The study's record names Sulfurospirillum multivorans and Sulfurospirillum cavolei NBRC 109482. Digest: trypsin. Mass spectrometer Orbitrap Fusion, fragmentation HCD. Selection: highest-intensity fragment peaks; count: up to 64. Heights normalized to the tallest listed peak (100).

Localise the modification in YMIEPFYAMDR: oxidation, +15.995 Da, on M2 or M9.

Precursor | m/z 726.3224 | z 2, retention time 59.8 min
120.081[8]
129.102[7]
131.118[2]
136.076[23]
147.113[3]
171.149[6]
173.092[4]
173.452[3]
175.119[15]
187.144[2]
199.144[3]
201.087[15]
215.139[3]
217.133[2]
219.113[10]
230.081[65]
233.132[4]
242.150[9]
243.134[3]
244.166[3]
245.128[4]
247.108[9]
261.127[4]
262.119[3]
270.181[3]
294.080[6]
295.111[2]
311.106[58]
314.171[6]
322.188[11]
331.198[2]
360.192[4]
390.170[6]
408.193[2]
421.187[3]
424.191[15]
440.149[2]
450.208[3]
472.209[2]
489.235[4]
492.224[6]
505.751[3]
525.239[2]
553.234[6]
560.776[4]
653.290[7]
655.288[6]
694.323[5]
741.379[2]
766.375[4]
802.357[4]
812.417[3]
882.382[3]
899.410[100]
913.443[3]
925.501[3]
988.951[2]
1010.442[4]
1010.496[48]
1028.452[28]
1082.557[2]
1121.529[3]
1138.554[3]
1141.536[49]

The peptide is YM(ox)IEPFYAMDR; the site is M2. There is a fit between b2 at 311.106, y7 at 899.410 and y9 at 1141.536 and M2, and none between b2 at 311.106, y7 at 899.410 and y9 at 1141.536 and M9.

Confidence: 0.99
Assigned peaks: 899.410 y7, 311.106 b2, 1141.536 y9, 1028.452 y8, 136.076 imm(Y), 424.191 b3, 175.119 y1, 247.108 b2-CH4SO, 120.081 imm(F), 655.288 y5, 492.224 y4, 553.234 b4, 390.170 int. M(ox)IE, 694.323 p-CH4SO 2+, 261.127 int. M(ox)I, 1010.442 y8-H2O, 802.357 y6, 489.235 b4-CH4SO, 360.192 b3-CH4SO, 245.128 int. PF, 233.132 int. M(ox)I-CO, 450.208 y7 2+, 243.134 int. IE, 421.187 y3, 215.139 int. IE-CO, 882.382 y7-NH3, 525.239 a4, 217.133 int. PF-CO, 408.193 int. PFY